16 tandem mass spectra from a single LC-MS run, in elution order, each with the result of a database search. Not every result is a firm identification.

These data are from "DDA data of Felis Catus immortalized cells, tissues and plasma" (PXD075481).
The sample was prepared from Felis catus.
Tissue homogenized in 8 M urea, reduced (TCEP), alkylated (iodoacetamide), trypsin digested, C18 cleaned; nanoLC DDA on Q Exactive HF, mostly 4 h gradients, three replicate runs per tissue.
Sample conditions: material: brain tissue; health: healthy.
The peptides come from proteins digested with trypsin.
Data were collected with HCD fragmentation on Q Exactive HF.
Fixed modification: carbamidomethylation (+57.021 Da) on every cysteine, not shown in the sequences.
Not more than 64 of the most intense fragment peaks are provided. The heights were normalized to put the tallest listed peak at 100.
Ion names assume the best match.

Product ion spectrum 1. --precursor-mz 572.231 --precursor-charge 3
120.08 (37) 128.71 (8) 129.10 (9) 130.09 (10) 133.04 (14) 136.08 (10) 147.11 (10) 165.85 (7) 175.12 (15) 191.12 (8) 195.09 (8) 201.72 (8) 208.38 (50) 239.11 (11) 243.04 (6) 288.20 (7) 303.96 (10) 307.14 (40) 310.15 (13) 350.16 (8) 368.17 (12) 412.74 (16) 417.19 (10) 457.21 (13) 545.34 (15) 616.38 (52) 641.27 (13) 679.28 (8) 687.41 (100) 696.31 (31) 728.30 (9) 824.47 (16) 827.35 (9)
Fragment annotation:
ion	m/z
y(2)	307.14
imm. F	120.08
y(5)	696.31
imm. C(cam)	133.04
b(6)	641.27
b(3)	368.17
y(3)-H2O	417.19
y(1)-NH3	130.09
y(1)	147.11
y(6)	827.35
y(1)-H2O	129.10
b(7)	728.30
y(5)-NH3	679.28
b(3)-H2O	350.16
Call: MVHGTDSCMNFQCK 0.99
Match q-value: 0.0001 | Species: Felis catus

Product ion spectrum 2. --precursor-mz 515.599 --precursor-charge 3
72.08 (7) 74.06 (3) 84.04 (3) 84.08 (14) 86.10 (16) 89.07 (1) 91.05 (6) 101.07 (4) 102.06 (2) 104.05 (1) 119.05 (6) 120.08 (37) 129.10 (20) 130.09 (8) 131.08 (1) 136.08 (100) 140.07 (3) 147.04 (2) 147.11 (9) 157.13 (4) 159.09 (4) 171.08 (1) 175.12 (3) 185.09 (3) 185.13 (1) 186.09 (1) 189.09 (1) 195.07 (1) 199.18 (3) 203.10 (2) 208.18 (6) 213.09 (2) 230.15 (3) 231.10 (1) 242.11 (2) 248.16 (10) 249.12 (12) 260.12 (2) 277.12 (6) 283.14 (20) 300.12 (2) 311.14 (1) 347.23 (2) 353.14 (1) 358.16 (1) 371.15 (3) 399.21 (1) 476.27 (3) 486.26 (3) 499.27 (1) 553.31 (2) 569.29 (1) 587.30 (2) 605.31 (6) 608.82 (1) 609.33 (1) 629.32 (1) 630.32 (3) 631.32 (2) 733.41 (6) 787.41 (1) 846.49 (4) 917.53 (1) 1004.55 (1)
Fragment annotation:
ion	m/z
imm. Y	136.08
imm. F	120.08
a(2)	283.14
y(1)-H2O	129.10
imm. L/I	86.10
imm. K-NH3	84.08
FE-CO internal	249.12
y(2)	248.16
y(1)	147.11
y(1)-NH3	130.09
imm. V	72.08
FE internal	277.12
y(6)	733.41
y(5)	605.31
y(7)	846.49
AL-CO internal	157.13
y(4)	476.27
y(2)-H2O	230.15
imm. E-H2O	84.04
KEEV internal	486.26
y(1)++	74.06
ET-H2O internal	213.09
imm. E	102.06
ET-CO internal	203.10
y(3)	347.23
y(10)++	553.31
TSA internal	260.12
TSA-H2O internal	242.11
y(5)-H2O	587.30
AL internal	185.13
y(8)	917.53
y(9)	1004.55
ET internal	231.10
TS internal	189.09
y(11)-H2O++ iso1	609.33
y(11)-H2O++	608.82
EEV internal	358.16
TS-H2O internal	171.08
b(2)	311.14
Call: YFETSALKEEVTK 0.99
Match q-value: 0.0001 | Species: Felis catus

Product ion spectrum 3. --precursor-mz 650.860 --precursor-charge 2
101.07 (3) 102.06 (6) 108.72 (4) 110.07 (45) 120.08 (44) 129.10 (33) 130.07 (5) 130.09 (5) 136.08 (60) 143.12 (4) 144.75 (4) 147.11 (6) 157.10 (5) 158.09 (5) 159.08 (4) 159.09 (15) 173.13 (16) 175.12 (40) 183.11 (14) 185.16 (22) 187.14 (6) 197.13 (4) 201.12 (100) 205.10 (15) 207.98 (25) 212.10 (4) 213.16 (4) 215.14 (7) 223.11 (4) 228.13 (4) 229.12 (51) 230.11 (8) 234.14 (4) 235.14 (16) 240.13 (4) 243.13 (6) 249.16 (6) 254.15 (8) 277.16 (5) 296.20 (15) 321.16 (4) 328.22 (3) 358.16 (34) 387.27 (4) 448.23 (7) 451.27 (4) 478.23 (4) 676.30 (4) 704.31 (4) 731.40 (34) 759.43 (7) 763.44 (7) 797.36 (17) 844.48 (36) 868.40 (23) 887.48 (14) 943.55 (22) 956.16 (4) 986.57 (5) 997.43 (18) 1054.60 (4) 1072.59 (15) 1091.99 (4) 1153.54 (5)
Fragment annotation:
ion	m/z
a(2)	201.12
b(2)	229.12
y(1)	175.12
y(7)	844.48
y(6)	731.40
b(3)	358.16
y(8)	943.55
y(9)	1072.59
imm. E	102.06
y(1)-NH3	158.09
y(9)-H2O	1054.60
y(3)	387.27
imm. Q	101.07
Call: DIEVLSQEIVR 0.99
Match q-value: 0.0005 | Species: Felis catus

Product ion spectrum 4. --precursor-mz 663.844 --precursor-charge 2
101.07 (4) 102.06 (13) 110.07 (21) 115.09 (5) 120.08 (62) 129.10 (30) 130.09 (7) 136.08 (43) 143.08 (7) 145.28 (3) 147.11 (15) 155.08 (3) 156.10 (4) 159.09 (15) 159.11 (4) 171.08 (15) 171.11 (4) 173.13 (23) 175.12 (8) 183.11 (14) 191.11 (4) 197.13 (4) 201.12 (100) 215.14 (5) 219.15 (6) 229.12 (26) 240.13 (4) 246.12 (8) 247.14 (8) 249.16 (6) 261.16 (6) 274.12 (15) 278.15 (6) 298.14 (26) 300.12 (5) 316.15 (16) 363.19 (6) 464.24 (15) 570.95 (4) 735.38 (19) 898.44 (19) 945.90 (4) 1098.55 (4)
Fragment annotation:
ion	m/z
a(2)	201.12
imm. Y	136.08
y(1)-H2O	129.10
b(3)-H2O	298.14
b(2)	229.12
y(7)	735.38
y(8)	898.44
b(3)	316.15
y(1)	147.11
y(4)	464.24
imm. E	102.06
y(1)-NH3	130.09
y(3)	363.19
LT internal	215.14
y(10)	1098.55
LT-H2O internal	197.13
Call: DISLYASLTSEK 0.99
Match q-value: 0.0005 | Species: Felis catus

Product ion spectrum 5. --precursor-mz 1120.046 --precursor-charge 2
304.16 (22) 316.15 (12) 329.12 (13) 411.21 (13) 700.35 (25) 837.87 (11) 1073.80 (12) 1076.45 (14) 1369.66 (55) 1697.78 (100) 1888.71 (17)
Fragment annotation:
ion	m/z
y(16)	1697.78
y(13)	1369.66
y(6)	700.35
y(2)	304.16
SVE internal	316.15
Call: LSVEIPCAPAVSEADLAPDER 0.60

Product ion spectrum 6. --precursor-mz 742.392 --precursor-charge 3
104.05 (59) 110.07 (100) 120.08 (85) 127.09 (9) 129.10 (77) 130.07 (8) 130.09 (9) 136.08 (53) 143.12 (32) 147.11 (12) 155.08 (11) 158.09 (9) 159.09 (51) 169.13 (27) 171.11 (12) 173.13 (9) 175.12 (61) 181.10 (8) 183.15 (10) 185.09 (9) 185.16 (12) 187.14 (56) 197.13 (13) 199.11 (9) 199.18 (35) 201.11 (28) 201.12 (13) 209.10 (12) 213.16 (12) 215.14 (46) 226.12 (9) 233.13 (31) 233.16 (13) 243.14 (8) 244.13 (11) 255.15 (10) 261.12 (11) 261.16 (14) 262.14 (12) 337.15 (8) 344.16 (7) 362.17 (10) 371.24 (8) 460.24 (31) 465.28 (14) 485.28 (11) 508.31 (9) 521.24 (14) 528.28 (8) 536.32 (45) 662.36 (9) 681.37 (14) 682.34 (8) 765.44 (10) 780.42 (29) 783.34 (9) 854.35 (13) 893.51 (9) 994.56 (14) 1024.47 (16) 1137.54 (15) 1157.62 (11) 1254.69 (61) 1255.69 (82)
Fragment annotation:
ion	m/z
imm. H	110.07
imm. F	120.08
y(1)-H2O	129.10
a(2)	187.14
b(2)	215.14
b(5)	536.32
y(9)	1024.47
b(4)	465.28
y(4)	521.24
b(2)-H2O	197.13
y(1)	147.11
y(2)	262.14
y(2)-H2O	244.13
y(4)++	261.12
y(1)-NH3	130.09
Call: TLLHAPDKVIIGLAFDCVDK 0.90
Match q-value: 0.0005 | Species: Felis catus

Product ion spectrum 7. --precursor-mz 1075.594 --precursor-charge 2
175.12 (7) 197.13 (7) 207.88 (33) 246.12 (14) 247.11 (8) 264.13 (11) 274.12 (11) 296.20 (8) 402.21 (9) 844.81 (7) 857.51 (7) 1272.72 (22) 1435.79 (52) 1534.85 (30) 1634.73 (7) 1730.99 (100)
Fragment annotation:
ion	m/z
y(16)	1730.99
y(13)	1435.79
y(14)	1534.85
y(12)	1272.72
b(2)-H2O	274.12
a(2)	264.13
b(3)-H2O	402.21
PVV internal	296.20
PV internal	197.13
y(8)	857.51
y(1)	175.12
Call: QYKPVVYSNTIQSLAAIVR 0.90
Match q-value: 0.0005 | Species: Felis catus

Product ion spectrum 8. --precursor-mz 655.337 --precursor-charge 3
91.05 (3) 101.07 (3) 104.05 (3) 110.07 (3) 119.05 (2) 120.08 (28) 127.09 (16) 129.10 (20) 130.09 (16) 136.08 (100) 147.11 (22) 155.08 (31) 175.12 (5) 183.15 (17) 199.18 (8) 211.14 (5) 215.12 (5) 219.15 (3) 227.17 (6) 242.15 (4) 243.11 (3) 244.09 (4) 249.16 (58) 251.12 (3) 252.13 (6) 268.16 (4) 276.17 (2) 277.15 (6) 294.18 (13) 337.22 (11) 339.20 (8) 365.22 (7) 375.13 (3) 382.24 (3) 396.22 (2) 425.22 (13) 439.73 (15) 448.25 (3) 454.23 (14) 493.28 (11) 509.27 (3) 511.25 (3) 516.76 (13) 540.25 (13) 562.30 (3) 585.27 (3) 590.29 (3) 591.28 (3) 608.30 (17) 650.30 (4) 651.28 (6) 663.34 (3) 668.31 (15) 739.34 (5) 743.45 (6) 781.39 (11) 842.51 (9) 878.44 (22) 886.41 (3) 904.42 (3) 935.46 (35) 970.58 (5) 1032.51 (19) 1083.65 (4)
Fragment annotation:
ion	m/z
y(9)	935.46
y(8)	878.44
y(10)	1032.51
y(8)++	439.73
y(10)++	516.76
y(1)	175.12
b(19)-H2O++	886.41
imm. H	110.07
imm. M	104.05
Call: GTPTGQGPVHPGSLLGAMMR 0.90
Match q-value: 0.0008 | Species: Felis catus

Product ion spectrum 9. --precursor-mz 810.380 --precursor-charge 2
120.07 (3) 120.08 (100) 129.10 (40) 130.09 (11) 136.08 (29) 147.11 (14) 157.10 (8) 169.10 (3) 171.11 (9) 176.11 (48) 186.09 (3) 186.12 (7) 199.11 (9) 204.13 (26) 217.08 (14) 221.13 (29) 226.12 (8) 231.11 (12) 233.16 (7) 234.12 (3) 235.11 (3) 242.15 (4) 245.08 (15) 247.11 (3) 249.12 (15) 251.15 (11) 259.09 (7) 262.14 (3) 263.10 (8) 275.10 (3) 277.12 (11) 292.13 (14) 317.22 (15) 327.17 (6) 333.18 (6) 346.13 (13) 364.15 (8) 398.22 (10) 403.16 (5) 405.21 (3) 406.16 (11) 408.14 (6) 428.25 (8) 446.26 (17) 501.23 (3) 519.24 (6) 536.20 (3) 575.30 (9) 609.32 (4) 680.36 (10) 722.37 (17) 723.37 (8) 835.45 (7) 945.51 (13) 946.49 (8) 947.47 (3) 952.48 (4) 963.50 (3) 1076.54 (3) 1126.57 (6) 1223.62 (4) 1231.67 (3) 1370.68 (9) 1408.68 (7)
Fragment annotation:
ion	m/z
y(1)-H2O	129.10
y(2)	204.13
y(4)	446.26
b(2)	217.08
y(1)	147.11
b(3)	346.13
y(1)-NH3	130.09
y(5)	575.30
y(4)-H2O	428.25
y(10)	946.49
y(2)-H2O	186.12
y(3)	333.18
Call: DTEAGEAVSGGAELEGK 0.95
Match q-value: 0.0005 | Species: Felis catus
Likely interfering peptide: FTDEYQLFEELGK/2 at m/z 809.88, with b(2) 249.12, y(3) 317.22, b(3) 364.15, y(6) 722.37, y(9) 1126.57

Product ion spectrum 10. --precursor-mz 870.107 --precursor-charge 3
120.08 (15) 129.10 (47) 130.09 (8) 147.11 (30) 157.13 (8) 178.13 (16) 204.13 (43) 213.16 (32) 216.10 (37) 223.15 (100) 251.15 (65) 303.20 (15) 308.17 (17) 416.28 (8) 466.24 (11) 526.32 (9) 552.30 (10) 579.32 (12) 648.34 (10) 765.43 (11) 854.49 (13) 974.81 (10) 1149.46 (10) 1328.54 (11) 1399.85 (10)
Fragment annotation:
ion	m/z
a(2)	223.15
b(2)	251.15
y(1)-H2O	129.10
y(2)	204.13
SQ internal	216.10
IV internal	213.16
y(1)	147.11
LGH internal	308.17
y(3)	303.20
b(5)	579.32
b(7)	765.43
b(4)	466.24
b(6)-H2O	648.34
y(1)-NH3	130.09
y(4)	416.28
Call: HISQISVAEDDDESLLGHVM[Oxidation]IVGK 0.90
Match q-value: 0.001 | Species: Felis catus

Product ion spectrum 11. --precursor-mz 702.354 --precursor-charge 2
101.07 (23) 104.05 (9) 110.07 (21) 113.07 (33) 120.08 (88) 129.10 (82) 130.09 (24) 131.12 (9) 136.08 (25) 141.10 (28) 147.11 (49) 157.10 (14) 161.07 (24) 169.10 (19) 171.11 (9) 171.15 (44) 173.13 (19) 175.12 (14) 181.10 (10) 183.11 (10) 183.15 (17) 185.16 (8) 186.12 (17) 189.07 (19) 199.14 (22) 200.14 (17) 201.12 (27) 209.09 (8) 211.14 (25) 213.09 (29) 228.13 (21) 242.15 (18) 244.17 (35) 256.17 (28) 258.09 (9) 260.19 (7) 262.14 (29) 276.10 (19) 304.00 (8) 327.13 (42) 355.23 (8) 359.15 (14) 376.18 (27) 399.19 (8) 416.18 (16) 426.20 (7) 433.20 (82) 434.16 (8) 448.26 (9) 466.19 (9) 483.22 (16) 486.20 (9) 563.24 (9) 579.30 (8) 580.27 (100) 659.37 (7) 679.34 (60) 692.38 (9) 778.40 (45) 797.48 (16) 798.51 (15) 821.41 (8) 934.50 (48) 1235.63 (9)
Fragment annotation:
ion	m/z
y(1)-H2O	129.10
y(1)	147.11
y(8)	934.50
a(2)	141.10
y(1)-NH3	130.09
b(2)	169.10
a(3)	242.15
imm. M	104.05
y(6)	692.38
y(11)	1235.63
y(4)	448.26
b(4)	399.19
y(5)	579.30
y(7)	821.41
y(2)	260.19
Call: APTEALEIMMGLK 0.90
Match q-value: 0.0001 | Species: Felis catus
Likely interfering peptide: GMSLNLEPDNVGVVVFGNDK/3 at m/z 702.02, with b(2) 189.07, y(2) 262.14, b(3) 276.10, y(3) 376.18, y(4) 433.20, y(5) 580.27, y(6) 679.34, y(7) 778.40

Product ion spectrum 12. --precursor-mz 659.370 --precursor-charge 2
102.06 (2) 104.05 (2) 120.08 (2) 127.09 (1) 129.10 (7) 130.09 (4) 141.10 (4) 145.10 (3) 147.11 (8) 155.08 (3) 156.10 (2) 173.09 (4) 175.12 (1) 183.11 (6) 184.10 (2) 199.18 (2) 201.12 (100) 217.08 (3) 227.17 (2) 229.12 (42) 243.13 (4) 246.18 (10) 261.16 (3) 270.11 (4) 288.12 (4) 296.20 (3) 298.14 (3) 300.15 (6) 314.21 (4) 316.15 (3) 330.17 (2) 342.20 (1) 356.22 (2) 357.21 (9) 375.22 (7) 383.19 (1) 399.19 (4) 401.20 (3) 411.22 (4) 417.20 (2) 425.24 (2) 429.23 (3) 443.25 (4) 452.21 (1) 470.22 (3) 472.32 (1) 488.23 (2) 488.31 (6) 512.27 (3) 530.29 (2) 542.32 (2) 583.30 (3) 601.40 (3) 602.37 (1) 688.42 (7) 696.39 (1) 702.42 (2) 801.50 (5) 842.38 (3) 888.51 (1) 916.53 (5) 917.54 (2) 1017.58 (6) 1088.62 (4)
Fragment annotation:
ion	m/z
a(2)	201.12
b(2)	229.12
y(2)	246.18
y(3)-H2O	357.21
y(1)	147.11
y(1)-H2O	129.10
y(6)	688.42
y(3)	375.22
b(3)	300.15
y(4)	488.31
y(9)	1017.58
y(7)	801.50
y(8)	916.53
ATD-H2O internal	270.11
SLIE internal	443.25
y(1)-NH3	130.09
AT internal	173.09
LSL internal	314.21
IE internal	243.13
ATD internal	288.12
y(10)	1088.62
DLSL internal	429.23
DLS internal	316.15
LSL-H2O internal	296.20
AT-CO internal	145.10
DLS-H2O internal	298.14
TD internal	217.08
AT-H2O internal	155.08
b(4)	401.20
imm. E	102.06
LI-CO internal	199.18
TDL internal	330.17
LIE internal	356.22
LI internal	227.17
TDLS internal	417.20
b(4)-H2O	383.19
IEV internal	342.20
Call: DLATDLSLIEVK at M+1 0.90

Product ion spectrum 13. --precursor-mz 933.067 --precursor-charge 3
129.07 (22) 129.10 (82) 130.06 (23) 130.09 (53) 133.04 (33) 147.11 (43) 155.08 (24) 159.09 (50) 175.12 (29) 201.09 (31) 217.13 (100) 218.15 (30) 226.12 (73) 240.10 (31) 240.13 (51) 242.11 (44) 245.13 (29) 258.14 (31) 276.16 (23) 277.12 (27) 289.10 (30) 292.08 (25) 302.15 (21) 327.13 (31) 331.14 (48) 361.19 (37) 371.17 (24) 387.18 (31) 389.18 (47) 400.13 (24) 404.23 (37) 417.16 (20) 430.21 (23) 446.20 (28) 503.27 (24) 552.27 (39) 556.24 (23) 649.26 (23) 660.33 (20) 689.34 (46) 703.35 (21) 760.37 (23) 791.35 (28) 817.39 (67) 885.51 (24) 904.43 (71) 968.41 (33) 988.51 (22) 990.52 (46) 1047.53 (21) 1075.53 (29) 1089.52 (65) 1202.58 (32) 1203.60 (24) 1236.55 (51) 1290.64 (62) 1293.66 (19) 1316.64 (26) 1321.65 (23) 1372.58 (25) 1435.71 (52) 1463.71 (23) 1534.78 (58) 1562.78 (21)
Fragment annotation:
ion	m/z
y(1)-H2O	129.10
y(1)-NH3	130.09
y(1)	147.11
y(4)	552.27
y(7)	968.41
imm. C(cam)	133.04
y(3)-H2O	387.18
y(2)-H2O	258.14
y(6)-NH3	791.35
y(10)	1372.58
y(2)	276.16
Call: TTPQYMESMEQVFEQCQQFEEK 0.60
Likely interfering peptide: SGPFGQIFRPDNFVFGQSGAGNNWAK/3 at m/z 933.45, with y(2) 218.15, b(3) 242.11, b(4) 389.18, y(3) 404.23, b(5) 446.20, y(6) 689.34, y(7) 760.37, y(8) 817.39, y(9) 904.43, b(9) 990.52, b(11) 1202.58, b(12) 1316.64, b(13) 1463.71, b(14) 1562.78

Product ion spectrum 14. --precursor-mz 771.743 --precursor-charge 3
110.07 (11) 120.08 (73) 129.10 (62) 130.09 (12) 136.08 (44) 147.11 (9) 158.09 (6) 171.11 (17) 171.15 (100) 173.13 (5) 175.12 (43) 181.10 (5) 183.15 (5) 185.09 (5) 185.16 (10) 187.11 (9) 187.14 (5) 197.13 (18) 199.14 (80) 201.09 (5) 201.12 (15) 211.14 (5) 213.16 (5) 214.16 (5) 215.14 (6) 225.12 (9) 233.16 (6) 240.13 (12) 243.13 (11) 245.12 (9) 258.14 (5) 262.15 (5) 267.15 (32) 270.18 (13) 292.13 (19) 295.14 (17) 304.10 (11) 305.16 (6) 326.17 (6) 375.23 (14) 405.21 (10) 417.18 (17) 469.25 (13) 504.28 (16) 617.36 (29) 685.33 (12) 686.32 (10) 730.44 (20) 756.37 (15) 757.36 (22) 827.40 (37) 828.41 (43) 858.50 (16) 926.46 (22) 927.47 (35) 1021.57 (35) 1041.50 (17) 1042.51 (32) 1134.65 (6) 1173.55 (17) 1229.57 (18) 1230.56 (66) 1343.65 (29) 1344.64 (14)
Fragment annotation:
ion	m/z
imm. F	120.08
imm. Y	136.08
y(1)	175.12
y(8)	1021.57
a(2)	267.15
y(5)	617.36
y(6)	730.44
b(2)	295.14
y(4)	504.28
y(7)	858.50
y(3)	375.23
FEK internal	405.21
y(2)-NH3	245.12
PLD internal	326.17
y(9)	1134.65
y(1)-NH3	158.09
y(2)	262.15
Call: FFEKPLDSQSIYQLIEISR 0.99
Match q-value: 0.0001 | Species: Felis catus
Likely interfering peptide: VVIGMDVAASEFFR/2 at m/z 770.89, with b(2) 199.14, y(3) 469.25, y(5) 685.33, y(6) 756.37, y(7) 827.40, y(9) 1041.50

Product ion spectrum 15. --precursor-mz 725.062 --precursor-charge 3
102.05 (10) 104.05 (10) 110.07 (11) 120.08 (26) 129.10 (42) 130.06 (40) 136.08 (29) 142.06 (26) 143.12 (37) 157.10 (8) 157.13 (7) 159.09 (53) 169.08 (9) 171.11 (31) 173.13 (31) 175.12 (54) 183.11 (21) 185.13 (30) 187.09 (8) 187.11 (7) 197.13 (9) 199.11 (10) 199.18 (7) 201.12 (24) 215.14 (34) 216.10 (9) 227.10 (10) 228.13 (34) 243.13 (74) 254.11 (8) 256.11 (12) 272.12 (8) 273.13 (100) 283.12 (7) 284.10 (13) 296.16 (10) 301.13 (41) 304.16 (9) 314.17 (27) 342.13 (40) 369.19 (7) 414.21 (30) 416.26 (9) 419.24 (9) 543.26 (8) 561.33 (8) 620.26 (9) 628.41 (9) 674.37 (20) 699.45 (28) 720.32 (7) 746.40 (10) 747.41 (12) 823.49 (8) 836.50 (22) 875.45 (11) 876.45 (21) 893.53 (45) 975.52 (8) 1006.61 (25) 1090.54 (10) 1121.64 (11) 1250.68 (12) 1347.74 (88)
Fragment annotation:
ion	m/z
a(2)	273.13
y(12)	1347.74
IE internal	243.13
y(1)	175.12
imm. W	159.09
y(8)	893.53
b(2)	301.13
PED internal	342.13
AV-CO internal	143.12
IE-CO internal	215.14
VQ internal	228.13
AV internal	171.11
b(3)	414.21
IA internal	185.13
y(6)	699.45
EIA internal	314.17
y(9)	1006.61
y(7)	836.50
y(12)++	674.37
b(2)-NH3	284.10
y(11)	1250.68
imm. H	110.07
y(10)	1121.64
PE-CO internal	199.11
EIA-H2O internal	296.16
PE internal	227.10
imm. E	102.05
y(5)	628.41
y(3)	416.26
VP internal	197.13
b(4)	543.26
y(10)++	561.33
IA-CO internal	157.13
b(2)-H2O	283.12
Call: NWIEIAVPEDIGHALVQIR 0.99
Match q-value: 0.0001 | Species: Felis catus

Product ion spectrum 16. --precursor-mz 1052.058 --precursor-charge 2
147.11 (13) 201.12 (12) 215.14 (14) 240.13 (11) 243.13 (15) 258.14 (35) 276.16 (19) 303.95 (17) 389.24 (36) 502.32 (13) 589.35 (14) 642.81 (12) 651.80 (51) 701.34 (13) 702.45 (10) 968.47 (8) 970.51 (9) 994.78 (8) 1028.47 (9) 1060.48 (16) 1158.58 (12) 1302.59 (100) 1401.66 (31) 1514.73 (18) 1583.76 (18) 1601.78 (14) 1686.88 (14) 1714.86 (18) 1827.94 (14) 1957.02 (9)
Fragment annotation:
ion	m/z
y(3)	389.24
y(2)-H2O	258.14
y(2)	276.16
b(17)	1714.86
b(15)	1514.73
y(5)	589.35
b(18)	1827.94
y(1)	147.11
Call: HVGGPMFYASTVGLPTVLEK 0.60